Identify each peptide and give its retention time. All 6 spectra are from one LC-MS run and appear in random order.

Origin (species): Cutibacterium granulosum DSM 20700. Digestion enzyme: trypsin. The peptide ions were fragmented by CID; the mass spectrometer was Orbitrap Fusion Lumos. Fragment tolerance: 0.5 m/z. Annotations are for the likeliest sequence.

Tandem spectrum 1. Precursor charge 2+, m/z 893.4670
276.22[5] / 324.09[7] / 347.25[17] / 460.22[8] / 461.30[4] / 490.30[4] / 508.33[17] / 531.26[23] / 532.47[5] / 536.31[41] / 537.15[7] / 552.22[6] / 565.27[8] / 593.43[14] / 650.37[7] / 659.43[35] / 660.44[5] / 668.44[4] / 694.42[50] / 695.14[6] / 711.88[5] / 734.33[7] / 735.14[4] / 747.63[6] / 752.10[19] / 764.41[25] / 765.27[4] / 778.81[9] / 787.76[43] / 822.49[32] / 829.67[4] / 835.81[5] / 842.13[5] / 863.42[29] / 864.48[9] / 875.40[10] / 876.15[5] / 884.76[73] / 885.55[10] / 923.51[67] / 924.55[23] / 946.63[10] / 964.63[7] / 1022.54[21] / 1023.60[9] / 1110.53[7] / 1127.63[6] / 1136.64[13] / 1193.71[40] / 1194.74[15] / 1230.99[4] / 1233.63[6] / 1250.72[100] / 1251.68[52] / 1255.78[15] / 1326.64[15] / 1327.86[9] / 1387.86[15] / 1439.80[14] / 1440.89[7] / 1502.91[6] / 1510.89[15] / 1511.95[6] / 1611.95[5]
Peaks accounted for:
m/z 276.22: y2
m/z 347.25: y3
m/z 460.22: y4
m/z 508.33: a5
m/z 531.26: y5
m/z 536.31: b5
m/z 537.15: b5 isotope
m/z 565.27: a6
m/z 593.43: b6
m/z 650.37: b7
m/z 659.43: y6
m/z 660.44: y6 isotope
m/z 694.42: y13^2+
m/z 752.10: y14^2+
m/z 764.41: b8
m/z 765.27: b8 isotope
m/z 787.76: y15^2+
m/z 822.49: y7
m/z 863.42: b9
m/z 864.48: b9 isotope
m/z 884.76: precursor-18^2+
m/z 923.51: y8
m/z 924.55: y8 isotope
m/z 946.63: b10-18
m/z 964.63: b10
m/z 1022.54: y9
m/z 1023.60: y9 isotope
m/z 1110.53: b11-17
m/z 1127.63: b11
m/z 1136.64: y10
m/z 1193.71: y11
m/z 1194.74: y11 isotope
m/z 1233.63: y12-17
m/z 1250.72: y12
m/z 1251.68: y12 isotope
m/z 1255.78: b12
m/z 1326.64: b13
m/z 1387.86: y13
m/z 1439.80: b14
m/z 1440.89: b14 isotope
m/z 1502.91: y14
m/z 1510.89: b15
m/z 1511.95: b15 isotope
m/z 1611.95: b16
Candidate: LVADHGGNVTYQALATR (99%)
Eluted at 33.2 min

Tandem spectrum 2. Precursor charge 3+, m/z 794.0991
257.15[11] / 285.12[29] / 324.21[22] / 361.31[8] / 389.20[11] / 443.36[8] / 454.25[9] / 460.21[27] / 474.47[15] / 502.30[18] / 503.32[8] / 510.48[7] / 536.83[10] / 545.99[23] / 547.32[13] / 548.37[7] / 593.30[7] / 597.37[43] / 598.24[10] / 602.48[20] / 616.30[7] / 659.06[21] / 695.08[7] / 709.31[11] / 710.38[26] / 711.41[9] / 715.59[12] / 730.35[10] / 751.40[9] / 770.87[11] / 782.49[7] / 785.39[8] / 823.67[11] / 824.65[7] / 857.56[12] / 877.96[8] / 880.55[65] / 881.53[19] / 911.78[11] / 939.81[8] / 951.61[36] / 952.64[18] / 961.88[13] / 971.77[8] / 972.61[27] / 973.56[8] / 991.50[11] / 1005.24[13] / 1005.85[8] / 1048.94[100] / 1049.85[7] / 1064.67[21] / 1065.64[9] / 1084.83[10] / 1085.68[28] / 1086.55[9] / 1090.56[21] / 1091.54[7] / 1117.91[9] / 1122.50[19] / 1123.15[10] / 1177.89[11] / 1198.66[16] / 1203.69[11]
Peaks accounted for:
m/z 257.15: a2
m/z 285.12: b2
m/z 443.36: y4-17
m/z 460.21: y4
m/z 510.48: b10^2+
m/z 536.83: b11-18^2+
m/z 545.99: b11^2+
m/z 593.30: b12-18^2+
m/z 597.37: y5
m/z 598.24: y5 isotope
m/z 602.48: b12^2+
m/z 659.06: b13^2+
m/z 710.38: y6
m/z 711.41: y6 isotope
m/z 715.59: b14^2+
m/z 880.55: y8
m/z 881.53: y8 isotope
m/z 951.61: y9
m/z 952.64: y9 isotope
m/z 991.50: a10
m/z 1005.24: y20^2+
m/z 1048.94: y21^2+
m/z 1064.67: y10
m/z 1065.64: y10 isotope
m/z 1090.56: b11
m/z 1091.54: b11 isotope
m/z 1117.91: b22^2+
m/z 1122.50: y22^2+
m/z 1177.89: y11
m/z 1203.69: b12
Candidate: HFSGSGDLFAALLLAGLLHGQQK (99%)
Eluted at 75.1 min

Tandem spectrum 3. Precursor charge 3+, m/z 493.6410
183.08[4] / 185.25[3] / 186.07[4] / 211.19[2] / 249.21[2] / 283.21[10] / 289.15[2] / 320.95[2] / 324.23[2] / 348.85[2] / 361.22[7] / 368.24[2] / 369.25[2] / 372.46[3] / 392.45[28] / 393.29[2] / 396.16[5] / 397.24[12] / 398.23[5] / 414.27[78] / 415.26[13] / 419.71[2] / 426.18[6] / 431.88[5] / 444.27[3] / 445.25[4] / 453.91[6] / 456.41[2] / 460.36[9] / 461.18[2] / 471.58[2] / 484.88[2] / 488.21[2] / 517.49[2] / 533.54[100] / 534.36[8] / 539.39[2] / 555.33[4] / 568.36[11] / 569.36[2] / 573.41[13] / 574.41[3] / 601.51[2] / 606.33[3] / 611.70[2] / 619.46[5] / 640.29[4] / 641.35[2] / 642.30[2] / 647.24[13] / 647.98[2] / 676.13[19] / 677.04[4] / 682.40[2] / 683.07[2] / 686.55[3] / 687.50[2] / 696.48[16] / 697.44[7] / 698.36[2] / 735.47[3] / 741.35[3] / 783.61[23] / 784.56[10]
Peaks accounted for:
m/z 361.22: y3
m/z 392.45: y7^2+
m/z 397.24: b8^2+ or b4-17
m/z 414.27: b4
m/z 415.26: b4 isotope
m/z 453.91: b9^2+
m/z 460.36: y4
m/z 461.18: y4 isotope
m/z 533.54: y10^2+
m/z 568.36: b6
m/z 569.36: b6 isotope
m/z 573.41: y5
m/z 574.41: y5 isotope
m/z 619.46: y12^2+
m/z 676.13: y13^2+
m/z 686.55: y6
m/z 687.50: y6 isotope
m/z 696.48: b7
m/z 697.44: b7 isotope
m/z 783.61: y7
m/z 784.56: y7 isotope
Candidate: KLGDPGKPLLVSVR (99%)
Eluted at 31.5 min

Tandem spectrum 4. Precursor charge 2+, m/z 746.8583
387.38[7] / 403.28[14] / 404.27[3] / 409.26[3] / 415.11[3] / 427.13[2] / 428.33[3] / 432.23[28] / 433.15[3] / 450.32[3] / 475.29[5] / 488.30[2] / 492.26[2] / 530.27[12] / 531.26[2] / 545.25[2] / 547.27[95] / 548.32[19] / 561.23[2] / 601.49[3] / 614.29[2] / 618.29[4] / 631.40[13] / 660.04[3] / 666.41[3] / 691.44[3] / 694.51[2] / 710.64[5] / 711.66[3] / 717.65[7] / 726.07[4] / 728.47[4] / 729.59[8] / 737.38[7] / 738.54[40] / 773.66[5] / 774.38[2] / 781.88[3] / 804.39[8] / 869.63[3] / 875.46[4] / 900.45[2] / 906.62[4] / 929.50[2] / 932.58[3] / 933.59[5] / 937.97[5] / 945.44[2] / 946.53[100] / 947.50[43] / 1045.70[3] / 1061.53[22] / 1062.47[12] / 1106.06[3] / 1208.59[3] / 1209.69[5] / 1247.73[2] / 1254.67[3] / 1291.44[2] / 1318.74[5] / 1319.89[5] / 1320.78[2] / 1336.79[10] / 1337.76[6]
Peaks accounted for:
m/z 432.23: y3 or b3
m/z 530.27: b4-17
m/z 547.27: b4
m/z 548.32: b4 isotope
m/z 561.23: y4
m/z 618.29: b5
m/z 804.39: b6
m/z 875.46: y6
m/z 929.50: y7-17
m/z 932.58: b7
m/z 946.53: y7
m/z 947.50: y7 isotope
m/z 1061.53: y8 or b8
m/z 1208.59: y9
m/z 1247.73: b9
m/z 1336.79: y10
m/z 1337.76: y10 isotope
Candidate: RQFDAWQEWAR (99%)
Eluted at 46.8 min

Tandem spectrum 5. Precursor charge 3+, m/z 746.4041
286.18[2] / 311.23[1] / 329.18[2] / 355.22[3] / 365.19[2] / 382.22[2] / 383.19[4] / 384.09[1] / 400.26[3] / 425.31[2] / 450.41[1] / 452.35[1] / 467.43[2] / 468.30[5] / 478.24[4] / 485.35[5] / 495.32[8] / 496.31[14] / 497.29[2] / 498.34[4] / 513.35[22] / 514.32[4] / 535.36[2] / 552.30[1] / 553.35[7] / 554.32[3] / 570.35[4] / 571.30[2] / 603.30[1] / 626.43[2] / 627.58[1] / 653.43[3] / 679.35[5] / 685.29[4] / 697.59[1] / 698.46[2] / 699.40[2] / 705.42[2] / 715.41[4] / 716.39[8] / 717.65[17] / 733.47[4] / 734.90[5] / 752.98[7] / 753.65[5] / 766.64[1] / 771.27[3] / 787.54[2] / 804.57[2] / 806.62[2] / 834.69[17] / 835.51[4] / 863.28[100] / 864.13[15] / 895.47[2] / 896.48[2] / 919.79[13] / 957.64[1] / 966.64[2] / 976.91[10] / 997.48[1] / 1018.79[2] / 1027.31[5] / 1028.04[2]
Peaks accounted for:
m/z 286.18: b3
m/z 382.22: b4-18
m/z 383.19: b4-17
m/z 384.09: b4-17 isotope
m/z 400.26: b4
m/z 495.32: b5-18
m/z 496.31: b5-17
m/z 497.29: b5-17 isotope
m/z 513.35: b5
m/z 514.32: b5 isotope
m/z 553.35: b6-17
m/z 570.35: b6
m/z 571.30: b6 isotope
m/z 653.43: y5
m/z 715.41: b7-18
m/z 716.39: b7-17
m/z 717.65: y12^2+
m/z 733.47: b7
m/z 752.98: y13^2+
m/z 804.57: b8
m/z 834.69: y14^2+
m/z 863.28: y15^2+
m/z 919.79: y16^2+
m/z 976.91: y17^2+
m/z 1027.31: y18^2+
Candidate: ALTNLGYAPEQIAEIVEHIR (99%)
Eluted at 73.9 min

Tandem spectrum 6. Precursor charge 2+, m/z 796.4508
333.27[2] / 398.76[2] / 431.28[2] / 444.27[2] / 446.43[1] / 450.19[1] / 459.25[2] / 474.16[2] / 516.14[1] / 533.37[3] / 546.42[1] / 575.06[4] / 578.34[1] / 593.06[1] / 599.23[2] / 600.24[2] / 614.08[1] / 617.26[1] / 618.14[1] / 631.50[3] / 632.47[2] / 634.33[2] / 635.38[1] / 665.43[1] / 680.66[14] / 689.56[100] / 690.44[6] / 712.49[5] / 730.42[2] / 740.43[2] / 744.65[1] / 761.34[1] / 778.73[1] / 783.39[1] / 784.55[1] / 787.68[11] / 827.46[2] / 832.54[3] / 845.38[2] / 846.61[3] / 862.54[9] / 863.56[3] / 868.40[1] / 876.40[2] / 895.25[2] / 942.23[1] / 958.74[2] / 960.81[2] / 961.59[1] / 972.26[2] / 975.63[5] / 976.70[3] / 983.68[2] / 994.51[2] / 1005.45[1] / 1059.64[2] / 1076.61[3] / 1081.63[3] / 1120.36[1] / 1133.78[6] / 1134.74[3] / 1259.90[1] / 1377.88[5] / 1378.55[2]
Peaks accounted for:
m/z 459.25: b4
m/z 533.37: y5
m/z 599.23: b6-18
m/z 680.66: y13-18^2+
m/z 689.56: y13^2+
m/z 712.49: b7-18
m/z 787.68: precursor-18^2+
m/z 862.54: y8
m/z 863.56: y8 isotope
m/z 975.63: y9
m/z 976.70: y9 isotope
m/z 1076.61: y10
m/z 1133.78: y11
m/z 1134.74: y11 isotope
m/z 1377.88: y13
Candidate: LTPFGTIDLTSISVK (99%)
Eluted at 70.2 min